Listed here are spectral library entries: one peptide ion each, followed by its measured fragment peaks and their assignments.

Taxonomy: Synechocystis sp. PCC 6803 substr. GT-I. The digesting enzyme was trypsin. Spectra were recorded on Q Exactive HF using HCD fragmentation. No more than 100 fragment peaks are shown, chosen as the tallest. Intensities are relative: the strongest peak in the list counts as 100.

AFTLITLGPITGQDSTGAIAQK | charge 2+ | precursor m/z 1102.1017
(183.149 4) (int. PI-CO)
(187.144 3) (int. TL-CO)
(191.118 3) (a2)
(200.103 3) (int. AQ)
(211.144 5) (int. PI)
(215.139 7) (int. TL)
(219.113 6) (b2)
(257.161 2) (y2-H2O)
(258.145 3) (y2-NH3)
(268.166 3) (int. LGP)
(275.171 3) (y2)
(302.150 18) (b3-H2O)
(310.212 4) (int. TLI-H2O)
(312.192 2) (int. PIT)
(320.160 24) (b3)
(328.223 6) (int. TLI)
(344.197 4) (int. FTL-H2O)
(346.208 16) (y3)
(358.212 5)
(362.207 2) (int. FTL)
(369.214 3) (int. TLGP)
(381.249 4) (int. LGPI)
(387.240 4)
(388.222 3)
(393.249 3)
(399.260 4)
(405.250 6) (a4)
(411.260 6)
(415.234 27) (b4-H2O)
(418.142 4)
(429.244 3)
(433.244 23) (b4)
(459.292 7) (y4)
(464.287 3)
(472.255 4)
(482.297 5)
(490.267 3)
(498.271 12)
(501.306 4)
(516.282 15)
(518.333 5) (a5)
(528.319 7) (b5-H2O)
(530.333 2) (y5)
(534.292 4)
(546.328 10) (b5)
(555.293 3)
(558.286 2)
(558.334 3)
(573.303 3)
(584.345 3)
(585.341 4)
(587.351 10) (y6)
(595.380 3)
(603.350 3)
(611.355 20)
(629.366 27) (b6-H2O)
(647.376 10) (b6)
(668.377 6)
(686.391 8)
(688.398 6) (y7)
(693.864 4) (y14^2+)
(704.397 4)
(722.376 3) (y15^2+)
(724.441 4)
(742.449 10) (b7-H2O)
(760.461 3) (b7)
(775.431 15) (y8)
(799.471 6) (b8-H2O)
(809.378 3)
(817.480 4) (b8)
(831.386 3)
(890.458 8) (y9)
(917.417 2)
(928.436 3)
(936.454 8)
(985.458 4)
(1018.518 3) (y10)
(1041.522 4)
(1065.504 3)
(1075.538 19) (y11)
(1098.543 7)
(1169.576 3)
(1176.586 20) (y12)
(1221.574 3)
(1222.578 4)
(1289.670 3) (y13)
(1297.642 3)
(1368.715 3) (y14-H2O)
(1369.706 3) (y14-NH3)
(1386.723 68) (y14)
(1425.737 5) (y15-H2O)
(1426.729 6) (y15-NH3)
(1443.744 100) (y15)
(1516.785 8)
(1517.784 9)
(1556.829 20) (y16)
(1640.864 3) (y17-NH3)
(1657.877 30) (y17)
(1770.959 5) (y18)
(1771.966 6) (y18 isotope)
ID confidence: almost certain

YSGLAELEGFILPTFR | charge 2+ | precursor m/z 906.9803
(130.087 4)
(136.076 30) (imm(Y))
(141.102 2)
(143.118 6) (int. GL-CO)
(147.113 4)
(169.097 13)
(171.113 6) (int. GL)
(175.119 12) (y1)
(185.092 2)
(185.128 2) (int. LA)
(195.113 4)
(197.129 4)
(201.088 8) (int. AE)
(203.103 7)
(213.087 4)
(223.108 8) (a2)
(233.092 5) (b2-H2O)
(240.135 4)
(242.150 6) (int. GLA)
(243.134 5) (int. EL)
(251.103 11) (b2)
(258.145 19)
(268.165 9)
(284.124 9)
(286.140 4)
(290.114 31) (b3-H2O)
(308.124 27) (b3)
(314.170 7) (int. LAE)
(329.182 18) (int. SGLA)
(371.194 7) (int. GLAE)
(376.187 5)
(379.160 2)
(387.187 4)
(393.213 22) (a4)
(421.209 8) (b4)
(423.235 2) (y3)
(429.143 4)
(440.215 11)
(447.224 10) (int. LEGF)
(458.225 16)
(464.251 7) (a5)
(474.237 5) (b5-H2O)
(492.246 6) (b5)
(503.259 9) (y4-NH3)
(517.299 2)
(520.288 88) (y4)
(526.288 4)
(543.317 2)
(553.297 4)
(560.309 4)
(571.307 11)
(576.266 8)
(588.335 8)
(589.265 4)
(593.293 6) (a6)
(603.277 6) (b6-H2O)
(621.286 9) (b6)
(633.372 44) (y5)
(689.352 7)
(701.420 5)
(702.349 4)
(706.379 4) (a7)
(716.364 4) (b7-H2O)
(734.375 6) (b7)
(746.456 29) (y6)
(765.231 4)
(802.464 6)
(840.021 4)
(859.490 28)
(866.545 6)
(874.397 5)
(882.549 4)
(886.541 4)
(893.525 19) (y7)
(894.897 16)
(895.230 8)
(895.559 2)
(900.562 7)
(900.900 11)
(901.235 8)
(903.803 4)
(950.547 100) (y8)
(958.557 23)
(987.478 2)
(1041.498 4)
(1044.506 4)
(1057.625 7)
(1061.582 4) (y9-H2O)
(1068.507 2)
(1079.589 90) (y9)
(1192.673 64) (y10)
(1225.714 11)
(1265.598 2)
(1303.702 6) (y11-H2O)
(1321.717 47) (y11)
(1340.739 2)
(1341.747 4)
(1392.754 54) (y12)
(1493.698 5)
(1562.855 4) (y14)
ID confidence: almost certain

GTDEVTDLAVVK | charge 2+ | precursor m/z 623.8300
(86.061 8)
(86.097 8) (imm(L/I))
(88.040 3) (imm(D))
(96.045 2)
(102.055 2) (imm(E))
(113.071 12)
(129.102 6) (y1-H2O)
(130.086 7) (y1-NH3)
(131.082 25) (a2)
(141.066 28) (b2-H2O)
(147.113 16) (y1)
(159.077 22) (b2)
(181.061 2)
(183.113 1) (int. VT-H2O)
(184.108 3)
(185.056 2)
(185.129 3) (int. LA)
(185.165 4)
(199.072 5) (int. TD-H2O)
(201.124 4) (int. VT)
(213.123 2)
(213.160 3)
(217.082 18) (int. TD)
(229.119 3) (int. EV)
(245.077 52) (int. DE)
(246.181 26) (y2)
(256.093 36) (b3-H2O)
(274.103 18) (b3)
(284.197 3) (int. LAV)
(298.140 3) (int. VTD-H2O)
(300.155 4) (int. DLA)
(302.099 2)
(304.215 2)
(316.150 3) (int. VTD)
(324.083 2)
(326.134 2) (int. DEV-H2O)
(327.166 2)
(328.150 2)
(330.166 5) (int. EVT)
(340.114 3)
(344.145 9) (int. DEV)
(345.250 15) (y3)
(346.125 4) (int. TDE)
(351.166 1)
(355.161 1)
(357.140 3)
(367.125 2)
(373.172 2)
(375.151 8) (a4)
(385.135 12) (b4-H2O)
(387.187 1)
(399.224 5) (int. DLAV)
(401.173 1)
(401.203 14) (int. TDLA)
(403.146 21) (b4)
(416.287 12) (y4)
(427.183 2)
(429.199 2)
(429.235 1) (int. VTDL)
(438.199 2)
(445.192 3) (int. TDEV)
(455.251 2)
(456.209 7)
(457.192 4)
(466.192 4)
(472.275 5)
(474.220 8) (a5)
(482.262 2)
(484.204 6) (b5-H2O)
(498.292 1)
(500.271 22)
(501.315 2)
(502.214 4) (b5)
(529.371 19) (y5)
(535.791 2) (y10-H2O^2+)
(581.329 3)
(599.340 11)
(611.305 2)
(614.825 3) (precursor-H2O^2+)
(629.313 2)
(642.347 3)
(642.850 4)
(644.398 20) (y6)
(673.304 2)
(698.402 2)
(698.890 2)
(699.395 3)
(727.433 2) (y7-H2O)
(728.379 2)
(744.339 4)
(745.446 100) (y7)
(763.423 3)
(826.501 2) (y8-H2O)
(827.442 2)
(827.944 5)
(843.410 3)
(844.514 43) (y8)
(955.549 5) (y9-H2O)
(973.558 15) (y9)
(1088.584 21) (y10)
ID confidence: almost certain